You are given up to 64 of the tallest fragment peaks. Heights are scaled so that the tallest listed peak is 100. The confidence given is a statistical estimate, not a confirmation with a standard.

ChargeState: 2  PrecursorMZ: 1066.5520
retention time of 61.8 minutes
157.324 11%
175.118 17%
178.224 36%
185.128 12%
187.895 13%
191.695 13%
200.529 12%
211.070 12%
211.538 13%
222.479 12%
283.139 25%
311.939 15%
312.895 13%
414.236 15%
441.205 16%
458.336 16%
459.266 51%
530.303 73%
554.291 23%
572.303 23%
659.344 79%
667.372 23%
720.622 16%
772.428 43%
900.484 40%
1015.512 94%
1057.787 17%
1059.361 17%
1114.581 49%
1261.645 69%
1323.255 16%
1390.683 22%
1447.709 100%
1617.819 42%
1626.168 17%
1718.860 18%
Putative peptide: IAAGTTGLGEFVDQIEAGQVR [firm]
PTMs: none; Elemental formula: C92H150N26O32; Calculated mass: 2131.0909 Da; Share of listed intensity explained: 73%; Backbone bonds with an ion: 15 of 20; Neutral mass: 2131.089 Da
Marked peaks:
- 1447.709: y13
- 1015.512: y9
- 659.344: y6
- 530.303: y5
- 1261.645: y11
- 459.266: y4
- 1114.581: y10
- 772.428: y7
- 1617.819: y15
- 900.484: y8
- 554.291: b7-H2O
- 572.303: b7
- 667.372: b8-H2O
- 1390.683: y12
- 1718.860: y16
- 175.118: y1
- 414.236: b5
- 185.128: b2

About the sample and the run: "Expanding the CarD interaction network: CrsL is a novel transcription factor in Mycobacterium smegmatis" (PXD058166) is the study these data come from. The sample under study is from Mycolicibacterium smegmatis. Conditions of this sample: material: cells; genotype: CarD-FLAG; treatment: anhydrotetracycline induction; dose: 1 ng/mL anhydrotetracycline; time: stationary phase (24 h); medium: Middlebrook 7H9 with 0.2% glycerol and 0.05% Tween 80; extract: anti-FLAG immunoprecipitation eluate. The proteins were cleaved with trypsin. Acquisition: HCD on Orbitrap Fusion Lumos.